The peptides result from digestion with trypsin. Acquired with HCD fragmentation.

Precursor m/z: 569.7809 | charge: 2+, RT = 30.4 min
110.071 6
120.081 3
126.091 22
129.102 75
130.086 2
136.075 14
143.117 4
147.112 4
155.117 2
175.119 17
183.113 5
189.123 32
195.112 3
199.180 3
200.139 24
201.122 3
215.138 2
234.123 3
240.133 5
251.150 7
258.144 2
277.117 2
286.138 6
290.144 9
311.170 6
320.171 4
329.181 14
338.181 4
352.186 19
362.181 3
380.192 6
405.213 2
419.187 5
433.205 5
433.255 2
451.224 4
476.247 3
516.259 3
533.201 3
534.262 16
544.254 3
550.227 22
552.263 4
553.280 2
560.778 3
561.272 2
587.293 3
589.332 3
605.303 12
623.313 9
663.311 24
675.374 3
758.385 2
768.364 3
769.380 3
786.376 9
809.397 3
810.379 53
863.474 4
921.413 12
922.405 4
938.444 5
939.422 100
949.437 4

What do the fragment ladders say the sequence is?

Precursor neutral mass is 1137.547 Da (m/z 569.7809, charge state 2+).

y ladder from the C-terminus, baseline water + proton = 19.018:
y1 175.119: +156.101 = R
y2 290.144: +115.025 = tentatively D
y3 419.187: +129.043 = E
y4 550.227: +131.040 = M
y5 663.311: +113.084 = L/I
y6 810.379: +147.068 = F
y7 939.422: +129.043 = E
Last y -> MH+ (whole peptide): 199.13 = perhaps A + K (order unknown)

b ladder as read from the N-terminus, with a proton (1.007) as the base:
b2 200.139: +199.132 = perhaps A + K (order unknown)
b3 329.181: +129.042 = E
b4 476.247: +147.066 = F
b5 589.332: +113.085 = L/I

Partial sequence: (199.132 Da)EFLME(115.025 Da)R. L = Leu or Ile.

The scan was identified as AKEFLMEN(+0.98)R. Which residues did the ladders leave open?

199.132 = AK (calculated 199.132)
115.025 = N(+0.98) (calculated 115.027)
Peptide mass: 1137.549 Da (calculated).

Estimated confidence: 99%
Peak identities: F immonium = 120.081 | y1 = 175.119 | b2-NH3 = 183.113 | b2 = 200.139 | internal KE-H2O = 240.133 | internal KE = 258.144 | internal EF = 277.117 | y2 = 290.144 | b3-H2O = 311.170 | b3 = 329.181 | internal KEF = 405.213 | y3 = 419.187 | b4 = 476.247 | y4-NH3 = 533.201 | y8 2+ = 534.262 | y4 = 550.227 | p-H2O 2+ = 560.778 | p-NH3 2+ = 561.272 | b5 = 589.332 | y5 = 663.311 | y6 = 810.379 | y7-H2O = 921.413 | y7 = 939.422